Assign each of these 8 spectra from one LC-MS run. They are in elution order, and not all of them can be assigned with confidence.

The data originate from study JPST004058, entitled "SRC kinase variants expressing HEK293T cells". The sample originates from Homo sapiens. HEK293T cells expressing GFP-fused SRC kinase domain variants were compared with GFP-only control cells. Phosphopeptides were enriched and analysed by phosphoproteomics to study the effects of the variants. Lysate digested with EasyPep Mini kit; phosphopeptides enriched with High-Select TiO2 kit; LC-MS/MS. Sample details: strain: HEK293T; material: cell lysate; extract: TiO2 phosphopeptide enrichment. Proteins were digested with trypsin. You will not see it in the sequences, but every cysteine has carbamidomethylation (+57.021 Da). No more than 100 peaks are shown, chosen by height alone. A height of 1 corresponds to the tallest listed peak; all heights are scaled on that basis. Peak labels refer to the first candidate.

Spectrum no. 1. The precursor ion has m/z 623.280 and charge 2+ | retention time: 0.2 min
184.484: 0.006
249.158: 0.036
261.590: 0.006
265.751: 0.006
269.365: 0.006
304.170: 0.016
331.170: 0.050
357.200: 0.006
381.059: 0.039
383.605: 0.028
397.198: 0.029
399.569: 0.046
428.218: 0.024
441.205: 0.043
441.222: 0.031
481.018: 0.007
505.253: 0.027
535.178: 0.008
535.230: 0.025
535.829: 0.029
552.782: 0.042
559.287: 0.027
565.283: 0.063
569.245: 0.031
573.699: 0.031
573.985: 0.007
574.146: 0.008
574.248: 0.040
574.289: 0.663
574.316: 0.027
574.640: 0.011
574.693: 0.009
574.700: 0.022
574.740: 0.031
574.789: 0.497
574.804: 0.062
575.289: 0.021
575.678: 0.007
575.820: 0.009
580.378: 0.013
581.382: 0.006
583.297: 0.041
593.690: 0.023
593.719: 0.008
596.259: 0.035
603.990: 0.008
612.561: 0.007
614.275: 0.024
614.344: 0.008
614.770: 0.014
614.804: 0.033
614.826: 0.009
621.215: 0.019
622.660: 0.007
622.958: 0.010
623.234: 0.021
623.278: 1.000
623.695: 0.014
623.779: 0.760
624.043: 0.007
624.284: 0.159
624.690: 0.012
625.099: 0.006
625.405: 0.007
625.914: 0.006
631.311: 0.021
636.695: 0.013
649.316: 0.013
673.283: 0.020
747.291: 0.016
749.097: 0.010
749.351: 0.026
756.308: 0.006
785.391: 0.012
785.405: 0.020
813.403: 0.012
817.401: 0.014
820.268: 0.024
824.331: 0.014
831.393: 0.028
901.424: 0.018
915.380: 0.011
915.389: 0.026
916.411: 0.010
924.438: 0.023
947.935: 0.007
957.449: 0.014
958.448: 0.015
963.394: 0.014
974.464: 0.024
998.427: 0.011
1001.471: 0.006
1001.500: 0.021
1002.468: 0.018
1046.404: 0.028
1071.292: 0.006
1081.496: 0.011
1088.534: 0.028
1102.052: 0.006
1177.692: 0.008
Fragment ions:
y(7): 747.29
y(9) +PA: 915.38
b(3) +SSR: 331.17
b(9): 831.39
y(7)-H3PO4: 649.32
y(9)-H3PO4: 817.40
b(11)-H3PO4: 1001.47
prec-H3PO4^2+: 574.29
prec-H2O^2+: 614.28
prec^2+: 623.28
prec^2+ M+1: 623.78
prec^2+ M+2: 624.28
Best hit: SSRPASASSS[+79.9663]TK [0.35]; alternatively SSRPASASSST[+79.9663]K [0.25]; alternatively SSRPAS[+79.9663]ASSSTK [0.20]; alternatively SSRPASAS[+79.9663]SSTK [0.10]; alternatively none of these [0.10]
The peaks do not settle the modification site.

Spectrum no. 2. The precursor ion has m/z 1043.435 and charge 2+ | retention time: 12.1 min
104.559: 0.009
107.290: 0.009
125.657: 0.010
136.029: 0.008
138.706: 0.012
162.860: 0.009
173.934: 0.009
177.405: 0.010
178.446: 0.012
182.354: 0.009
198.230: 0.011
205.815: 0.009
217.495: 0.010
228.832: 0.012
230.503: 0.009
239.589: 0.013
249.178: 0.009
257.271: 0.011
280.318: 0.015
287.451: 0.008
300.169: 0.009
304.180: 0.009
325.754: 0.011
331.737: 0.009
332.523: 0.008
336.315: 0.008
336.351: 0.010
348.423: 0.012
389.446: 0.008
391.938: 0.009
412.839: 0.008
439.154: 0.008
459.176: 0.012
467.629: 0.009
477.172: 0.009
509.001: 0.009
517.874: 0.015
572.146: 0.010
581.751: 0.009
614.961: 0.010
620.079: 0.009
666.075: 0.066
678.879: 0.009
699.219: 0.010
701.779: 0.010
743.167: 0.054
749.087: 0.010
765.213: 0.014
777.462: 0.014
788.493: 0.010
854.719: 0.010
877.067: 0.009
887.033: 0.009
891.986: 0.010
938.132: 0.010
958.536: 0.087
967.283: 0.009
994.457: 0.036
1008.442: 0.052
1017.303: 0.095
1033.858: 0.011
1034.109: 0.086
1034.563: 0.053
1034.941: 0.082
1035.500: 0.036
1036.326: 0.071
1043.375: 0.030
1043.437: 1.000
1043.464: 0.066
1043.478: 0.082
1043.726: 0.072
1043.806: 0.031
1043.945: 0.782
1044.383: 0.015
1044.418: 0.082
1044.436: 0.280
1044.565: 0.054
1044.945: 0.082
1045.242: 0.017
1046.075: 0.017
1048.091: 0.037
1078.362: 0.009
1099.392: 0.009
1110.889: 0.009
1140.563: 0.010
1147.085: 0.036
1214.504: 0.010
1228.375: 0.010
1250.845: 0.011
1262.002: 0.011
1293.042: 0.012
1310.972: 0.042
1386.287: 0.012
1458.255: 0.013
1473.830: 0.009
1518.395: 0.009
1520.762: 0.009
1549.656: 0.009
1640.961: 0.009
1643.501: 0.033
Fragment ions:
y(3) +YS[+79.9663]K: 477.17
b(2) +RF: 304.18
b(11): 1140.56
prec-H3PO4^2+: 994.46
prec-NH3^2+: 1034.94
prec^2+: 1043.44
Best hit: RFSDQAGPAIPT[+79.9663]SNSYS[+79.9663]K [0.15]; alternatively RFSDQAGPAIPT[+79.9663]SNSY[+79.9663]SK [0.10]; alternatively RFSDQAGPAIPTS[+79.9663]NSYS[+79.9663]K [0.10]; alternatively RFSDQAGPAIPTSNS[+79.9663]YS[+79.9663]K [0.05]; alternatively none of these [0.60]
The peaks do not settle the modification site.

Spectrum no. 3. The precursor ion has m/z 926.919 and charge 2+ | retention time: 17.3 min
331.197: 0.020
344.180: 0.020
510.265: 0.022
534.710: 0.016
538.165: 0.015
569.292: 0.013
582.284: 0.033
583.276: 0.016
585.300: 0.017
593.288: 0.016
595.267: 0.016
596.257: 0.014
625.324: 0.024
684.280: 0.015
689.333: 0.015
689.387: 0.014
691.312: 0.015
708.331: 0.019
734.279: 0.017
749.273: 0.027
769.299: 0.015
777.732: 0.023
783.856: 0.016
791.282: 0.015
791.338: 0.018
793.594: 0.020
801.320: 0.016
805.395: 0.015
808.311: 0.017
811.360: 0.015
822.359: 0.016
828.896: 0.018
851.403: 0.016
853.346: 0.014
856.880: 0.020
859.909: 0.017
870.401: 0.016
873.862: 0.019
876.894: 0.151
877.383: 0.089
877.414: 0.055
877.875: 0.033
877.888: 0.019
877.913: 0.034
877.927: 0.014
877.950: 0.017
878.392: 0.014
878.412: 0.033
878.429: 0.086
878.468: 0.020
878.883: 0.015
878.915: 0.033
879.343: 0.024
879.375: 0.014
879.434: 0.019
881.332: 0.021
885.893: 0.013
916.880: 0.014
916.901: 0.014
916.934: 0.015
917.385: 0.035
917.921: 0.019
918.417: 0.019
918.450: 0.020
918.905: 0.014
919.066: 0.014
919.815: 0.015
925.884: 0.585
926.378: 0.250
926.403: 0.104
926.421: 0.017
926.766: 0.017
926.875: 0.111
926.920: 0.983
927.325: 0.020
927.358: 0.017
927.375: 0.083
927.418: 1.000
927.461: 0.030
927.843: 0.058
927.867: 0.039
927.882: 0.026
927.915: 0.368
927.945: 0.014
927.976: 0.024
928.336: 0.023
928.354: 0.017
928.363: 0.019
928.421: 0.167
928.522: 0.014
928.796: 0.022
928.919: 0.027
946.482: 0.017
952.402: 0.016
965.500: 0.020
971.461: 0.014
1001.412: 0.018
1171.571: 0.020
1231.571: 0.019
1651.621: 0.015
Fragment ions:
y(3) +PSK: 331.20
y(8): 952.40
b(8): 689.33
y(6)-H3PO4: 625.32
y(11)-H3PO4^2+: 582.28
y(15)-H2O^2+: 811.36
prec-H3PO4^2+: 877.93
prec-H2O^2+: 917.92
prec-H2O^2+ M+1: 918.42
Best hit: GVGSGPHPPDTQQPS[+79.9663]PSK [0.85]; alternatively none of these [0.15]

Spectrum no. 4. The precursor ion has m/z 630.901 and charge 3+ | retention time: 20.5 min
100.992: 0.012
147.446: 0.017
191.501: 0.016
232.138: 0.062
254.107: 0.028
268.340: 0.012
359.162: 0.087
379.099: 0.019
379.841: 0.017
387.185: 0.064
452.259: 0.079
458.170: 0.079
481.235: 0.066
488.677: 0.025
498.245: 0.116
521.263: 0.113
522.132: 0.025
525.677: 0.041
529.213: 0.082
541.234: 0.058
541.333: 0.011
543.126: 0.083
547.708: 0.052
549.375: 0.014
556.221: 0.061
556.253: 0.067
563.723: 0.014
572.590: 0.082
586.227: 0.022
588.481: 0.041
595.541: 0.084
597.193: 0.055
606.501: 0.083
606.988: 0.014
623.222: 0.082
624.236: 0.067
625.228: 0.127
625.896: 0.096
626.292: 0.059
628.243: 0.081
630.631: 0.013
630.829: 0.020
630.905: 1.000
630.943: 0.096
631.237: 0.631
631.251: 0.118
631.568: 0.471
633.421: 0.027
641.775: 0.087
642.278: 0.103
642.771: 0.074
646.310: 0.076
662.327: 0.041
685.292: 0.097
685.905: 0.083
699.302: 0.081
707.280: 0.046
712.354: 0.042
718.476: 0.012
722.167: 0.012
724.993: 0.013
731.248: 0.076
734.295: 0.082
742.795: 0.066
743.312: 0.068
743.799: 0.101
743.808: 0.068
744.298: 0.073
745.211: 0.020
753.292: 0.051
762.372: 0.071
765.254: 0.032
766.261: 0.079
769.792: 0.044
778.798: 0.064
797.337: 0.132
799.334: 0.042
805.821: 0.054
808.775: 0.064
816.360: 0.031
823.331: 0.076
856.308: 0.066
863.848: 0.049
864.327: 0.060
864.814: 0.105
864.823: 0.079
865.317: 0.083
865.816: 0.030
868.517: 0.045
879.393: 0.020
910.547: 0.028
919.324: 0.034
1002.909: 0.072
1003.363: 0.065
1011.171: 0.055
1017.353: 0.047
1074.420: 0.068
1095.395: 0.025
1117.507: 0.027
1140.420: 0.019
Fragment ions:
y(2) +GR: 232.14
y(7)^2+: 458.17
y(10)^2+ +PGG: 563.72
y(11)^2+ +R: 641.78
y(12)^2+ +S: 685.29
y(13)^2+ +D: 742.80
b(3) +Y[+79.9663]YD: 522.13
b(5) +SR: 765.25
b(7) +PG: 919.32
b(8)^2+ +G: 488.68
a(2): 379.10
prec-NH3^3+: 625.23
y(11)^2+ M+1: 642.28
Best hit: Y[+79.9663]YDSRPGGY[+79.9663]GYGYGR [0.35]; alternatively Y[+79.9663]YDSRPGGYGY[+79.9663]GYGR [0.20]; alternatively YY[+79.9663]DSRPGGY[+79.9663]GYGYGR [0.10]; alternatively YY[+79.9663]DSRPGGYGY[+79.9663]GYGR [0.10]; alternatively none of these [0.25]
The peaks do not settle the modification site.

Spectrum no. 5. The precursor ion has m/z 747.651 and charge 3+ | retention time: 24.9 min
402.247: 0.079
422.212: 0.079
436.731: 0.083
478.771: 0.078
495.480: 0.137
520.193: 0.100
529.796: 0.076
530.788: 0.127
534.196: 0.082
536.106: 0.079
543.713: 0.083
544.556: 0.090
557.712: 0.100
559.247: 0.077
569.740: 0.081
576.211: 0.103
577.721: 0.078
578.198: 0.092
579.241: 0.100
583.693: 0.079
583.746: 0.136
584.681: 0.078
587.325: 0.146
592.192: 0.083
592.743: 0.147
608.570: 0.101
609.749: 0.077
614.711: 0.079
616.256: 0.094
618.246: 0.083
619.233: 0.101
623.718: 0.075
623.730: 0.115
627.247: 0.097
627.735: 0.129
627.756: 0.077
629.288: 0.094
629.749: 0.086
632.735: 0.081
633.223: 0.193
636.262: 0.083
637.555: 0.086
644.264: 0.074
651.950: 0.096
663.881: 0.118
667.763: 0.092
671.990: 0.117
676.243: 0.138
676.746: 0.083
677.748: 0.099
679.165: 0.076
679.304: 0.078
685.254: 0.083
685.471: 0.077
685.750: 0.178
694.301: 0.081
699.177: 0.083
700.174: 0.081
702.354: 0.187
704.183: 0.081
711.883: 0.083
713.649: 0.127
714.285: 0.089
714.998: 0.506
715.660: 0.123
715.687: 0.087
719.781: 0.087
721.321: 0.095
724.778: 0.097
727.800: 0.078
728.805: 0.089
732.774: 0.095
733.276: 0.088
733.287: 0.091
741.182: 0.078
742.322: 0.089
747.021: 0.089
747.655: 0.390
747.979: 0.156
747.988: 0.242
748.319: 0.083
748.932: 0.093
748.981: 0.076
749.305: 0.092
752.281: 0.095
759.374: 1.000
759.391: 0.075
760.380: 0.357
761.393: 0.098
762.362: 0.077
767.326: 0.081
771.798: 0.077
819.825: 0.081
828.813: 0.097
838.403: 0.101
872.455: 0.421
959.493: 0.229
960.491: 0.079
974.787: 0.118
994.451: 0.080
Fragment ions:
y(3) +LNR: 402.25
y(5) +GQ: 587.33
y(6) +D: 702.35
y(7) +G: 759.37
y(8) +L: 872.46
y(8)^2+: 436.73
y(9) +S: 959.49
b(12)^2+: 592.19
b(14)^2+ +VS: 685.25
b(13)-H3PO4^2+: 592.74
b(13)-H2O^2+: 632.74
b(14)-H3PO4^2+: 636.26
b(14)-H2O^2+: 676.24
b(15)-H2O^2+: 732.77
b(16)-H3PO4^2+: 721.32
prec-H3PO4^3+: 715.00
prec^3+: 747.66
b(14)-H2O^2+ M+1: 676.75
b(15)-H2O^2+ M+1: 733.28
prec^3+ M+1: 747.99
prec^3+ M+2: 748.32
y(7) M+1: 760.38
y(9) M+1: 960.49
Best hit: SSGGSEHS[+79.9663]TEGSVSLGDGQLNR [0.20]; alternatively SSGGS[+79.9663]EHSTEGSVSLGDGQLNR [0.15]; alternatively SSGGSEHSTEGS[+79.9663]VSLGDGQLNR [0.15]; alternatively S[+79.9663]SGGSEHSTEGSVSLGDGQLNR [0.15]; alternatively none of these [0.35]
The peaks do not settle the modification site.

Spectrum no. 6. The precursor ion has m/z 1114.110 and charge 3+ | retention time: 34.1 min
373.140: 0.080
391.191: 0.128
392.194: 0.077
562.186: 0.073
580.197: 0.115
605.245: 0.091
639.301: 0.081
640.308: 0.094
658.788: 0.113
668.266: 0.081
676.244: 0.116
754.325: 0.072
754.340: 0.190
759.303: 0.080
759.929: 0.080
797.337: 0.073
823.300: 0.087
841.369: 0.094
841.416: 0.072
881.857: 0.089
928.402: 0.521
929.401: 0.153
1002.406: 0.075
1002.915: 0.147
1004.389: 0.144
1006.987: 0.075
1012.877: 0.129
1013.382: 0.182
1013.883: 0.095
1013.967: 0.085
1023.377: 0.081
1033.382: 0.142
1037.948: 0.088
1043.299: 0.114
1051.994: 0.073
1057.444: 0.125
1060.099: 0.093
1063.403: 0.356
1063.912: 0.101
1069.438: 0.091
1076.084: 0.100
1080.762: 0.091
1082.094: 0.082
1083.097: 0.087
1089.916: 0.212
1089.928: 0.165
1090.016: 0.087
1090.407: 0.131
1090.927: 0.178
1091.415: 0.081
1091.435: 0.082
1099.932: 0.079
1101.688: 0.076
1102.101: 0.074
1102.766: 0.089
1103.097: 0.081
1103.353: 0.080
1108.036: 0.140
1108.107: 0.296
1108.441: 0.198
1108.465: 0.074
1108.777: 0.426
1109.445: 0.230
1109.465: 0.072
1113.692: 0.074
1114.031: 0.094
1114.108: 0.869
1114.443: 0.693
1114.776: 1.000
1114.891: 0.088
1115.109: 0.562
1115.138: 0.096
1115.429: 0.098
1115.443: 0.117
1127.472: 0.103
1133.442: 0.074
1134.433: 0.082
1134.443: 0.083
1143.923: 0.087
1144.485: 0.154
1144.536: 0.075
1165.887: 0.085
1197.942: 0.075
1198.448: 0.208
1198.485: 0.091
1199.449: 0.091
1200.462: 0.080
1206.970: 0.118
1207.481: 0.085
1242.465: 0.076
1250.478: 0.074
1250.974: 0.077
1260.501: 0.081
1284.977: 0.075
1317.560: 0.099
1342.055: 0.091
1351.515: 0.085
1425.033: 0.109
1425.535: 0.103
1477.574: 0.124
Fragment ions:
y(3) +SER: 391.19
y(5) +FT: 639.30
y(6) +D: 754.34
y(7) +S: 841.37
y(8) +S: 928.40
y(9) +E: 1057.44
y(10) +S: 1144.49
y(12)^2+ +TA: 658.79
y(17)^2+: 1002.41
y(18)^2+ +A: 1037.95
b(5): 580.20
b(9): 1023.38
y(10)-NH3: 1127.47
b(5)-H2O: 562.19
b(6)-H2O: 676.24
prec-H2O^3+: 1108.11
prec^3+: 1114.11
y(8) M+1: 929.40
y(17)^2+ M+1: 1002.92
prec-H2O^3+ M+1: 1108.44
prec-H2O^3+ M+2: 1108.78
prec^3+ M+1: 1114.44
prec^3+ M+2: 1114.78
prec^3+ M+3: 1115.11
Best hit: S[+79.9663]PDLSNQNSDQANEEWETASESSDFTSER [0.80]; alternatively SPDLS[+79.9663]NQNSDQANEEWETASESSDFTSER [0.10]
The peaks do not settle the modification site.

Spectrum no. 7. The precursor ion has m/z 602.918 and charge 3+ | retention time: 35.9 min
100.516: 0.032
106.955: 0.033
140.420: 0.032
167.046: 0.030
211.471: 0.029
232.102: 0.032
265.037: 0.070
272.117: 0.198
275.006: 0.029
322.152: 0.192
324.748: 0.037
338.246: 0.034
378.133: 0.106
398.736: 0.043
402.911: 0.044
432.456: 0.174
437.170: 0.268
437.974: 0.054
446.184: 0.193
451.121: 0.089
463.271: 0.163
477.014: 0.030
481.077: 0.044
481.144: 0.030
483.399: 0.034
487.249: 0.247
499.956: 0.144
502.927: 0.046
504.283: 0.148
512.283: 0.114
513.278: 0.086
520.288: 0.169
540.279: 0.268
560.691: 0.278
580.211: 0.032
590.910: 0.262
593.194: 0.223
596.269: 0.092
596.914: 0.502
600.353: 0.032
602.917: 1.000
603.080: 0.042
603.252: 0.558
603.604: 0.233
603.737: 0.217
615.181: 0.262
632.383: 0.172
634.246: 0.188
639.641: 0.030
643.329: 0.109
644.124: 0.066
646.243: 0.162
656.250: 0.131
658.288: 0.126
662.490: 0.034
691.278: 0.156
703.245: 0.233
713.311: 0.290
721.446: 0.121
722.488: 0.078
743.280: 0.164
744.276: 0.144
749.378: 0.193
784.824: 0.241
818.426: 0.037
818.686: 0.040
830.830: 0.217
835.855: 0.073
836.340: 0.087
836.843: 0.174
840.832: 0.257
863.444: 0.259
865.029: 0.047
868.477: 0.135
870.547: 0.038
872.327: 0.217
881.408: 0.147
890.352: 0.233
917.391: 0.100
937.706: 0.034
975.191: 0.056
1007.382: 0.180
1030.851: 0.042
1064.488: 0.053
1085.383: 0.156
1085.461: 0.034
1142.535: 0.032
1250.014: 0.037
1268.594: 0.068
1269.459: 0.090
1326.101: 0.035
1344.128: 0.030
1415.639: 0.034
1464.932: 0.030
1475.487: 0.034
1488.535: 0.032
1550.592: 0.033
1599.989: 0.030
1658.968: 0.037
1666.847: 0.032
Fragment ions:
y(4): 656.25
y(5) +S: 743.28
y(6) +F: 890.35
y(9)^2+ +FDD: 634.25
y(12)^2+ +TSI: 784.82
b(5): 540.28
b(8) +FDD: 917.39
b(9) +F: 1064.49
b(13)^2+: 830.83
y(6)-H2O: 872.33
y(6)-NH3^2+: 437.17
y(12)-H2O: 1550.59
b(3)-H2O: 322.15
a(5): 512.28
prec-H2O^3+: 596.91
FDD internal: 378.13
Best hit: HTTSIFDDFSHY[+79.9663]EK [0.90]

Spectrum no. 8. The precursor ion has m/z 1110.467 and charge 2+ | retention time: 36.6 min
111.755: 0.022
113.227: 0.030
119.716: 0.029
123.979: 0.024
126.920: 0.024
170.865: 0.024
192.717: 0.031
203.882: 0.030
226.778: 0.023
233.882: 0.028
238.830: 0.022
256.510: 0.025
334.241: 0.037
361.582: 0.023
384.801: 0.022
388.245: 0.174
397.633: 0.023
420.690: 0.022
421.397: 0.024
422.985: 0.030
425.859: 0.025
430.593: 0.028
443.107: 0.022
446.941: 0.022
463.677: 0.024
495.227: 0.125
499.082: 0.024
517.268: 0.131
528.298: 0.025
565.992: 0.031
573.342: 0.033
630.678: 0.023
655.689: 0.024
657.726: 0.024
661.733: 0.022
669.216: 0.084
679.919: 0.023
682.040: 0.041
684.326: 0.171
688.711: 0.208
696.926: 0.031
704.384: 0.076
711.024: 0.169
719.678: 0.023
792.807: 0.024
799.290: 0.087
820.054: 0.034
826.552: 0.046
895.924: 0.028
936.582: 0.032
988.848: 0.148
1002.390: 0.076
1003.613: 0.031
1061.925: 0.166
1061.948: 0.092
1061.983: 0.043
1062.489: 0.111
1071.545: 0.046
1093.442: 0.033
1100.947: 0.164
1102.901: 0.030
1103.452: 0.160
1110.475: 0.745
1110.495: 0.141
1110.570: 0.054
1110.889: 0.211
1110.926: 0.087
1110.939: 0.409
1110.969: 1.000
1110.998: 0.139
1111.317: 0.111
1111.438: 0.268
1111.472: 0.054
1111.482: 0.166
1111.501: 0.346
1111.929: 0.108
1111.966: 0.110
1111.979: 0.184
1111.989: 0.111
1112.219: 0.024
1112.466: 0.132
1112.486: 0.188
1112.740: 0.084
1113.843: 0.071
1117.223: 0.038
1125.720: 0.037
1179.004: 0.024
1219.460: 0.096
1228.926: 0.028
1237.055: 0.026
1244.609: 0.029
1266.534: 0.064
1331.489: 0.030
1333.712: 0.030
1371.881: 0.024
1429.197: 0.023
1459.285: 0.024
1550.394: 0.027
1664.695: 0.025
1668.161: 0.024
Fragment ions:
y(6): 684.33
b(4): 495.23
Best hit: EHLDDY[+79.9663]GEAPVETDGEHVK [0.60]; alternatively none of these [0.40]